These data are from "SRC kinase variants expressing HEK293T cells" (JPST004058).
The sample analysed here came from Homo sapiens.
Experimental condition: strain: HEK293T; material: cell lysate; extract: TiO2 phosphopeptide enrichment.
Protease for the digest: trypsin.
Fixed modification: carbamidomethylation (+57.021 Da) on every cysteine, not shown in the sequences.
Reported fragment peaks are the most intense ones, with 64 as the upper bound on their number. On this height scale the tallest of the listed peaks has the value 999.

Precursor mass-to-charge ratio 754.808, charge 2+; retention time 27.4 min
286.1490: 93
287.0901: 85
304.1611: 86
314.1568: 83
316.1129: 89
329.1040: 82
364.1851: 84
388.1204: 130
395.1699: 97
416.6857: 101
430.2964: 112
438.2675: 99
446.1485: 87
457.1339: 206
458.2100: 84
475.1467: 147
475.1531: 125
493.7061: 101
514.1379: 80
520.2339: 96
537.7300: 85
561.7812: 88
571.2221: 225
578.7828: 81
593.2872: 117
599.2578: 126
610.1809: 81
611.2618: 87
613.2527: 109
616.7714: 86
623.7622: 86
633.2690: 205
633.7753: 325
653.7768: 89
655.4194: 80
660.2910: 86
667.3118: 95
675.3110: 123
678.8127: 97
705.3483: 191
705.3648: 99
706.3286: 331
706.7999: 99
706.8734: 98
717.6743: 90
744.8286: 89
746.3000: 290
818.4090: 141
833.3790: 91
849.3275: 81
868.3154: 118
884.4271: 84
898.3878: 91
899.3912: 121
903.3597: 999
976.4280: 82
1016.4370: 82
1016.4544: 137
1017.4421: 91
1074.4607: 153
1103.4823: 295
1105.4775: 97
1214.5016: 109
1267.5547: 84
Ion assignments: y6 903.36, y8 1103.48, precursor-NH3++ 746.30, b4-H2O 475.15, b3-H2O 388.12, y9-H2O 1214.50, y2-H2O 286.15, y7 isotope 1017.44, y2 304.16, y9++ 616.77, y7 1016.44, b7 849.33
Rank 1: EM[+15.9949]ESIDQY[+79.9663]IER, probability 99%
Calculated monoisotopic mass: 1507.5902 Da
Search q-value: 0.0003
Protein's organism: Homo sapiens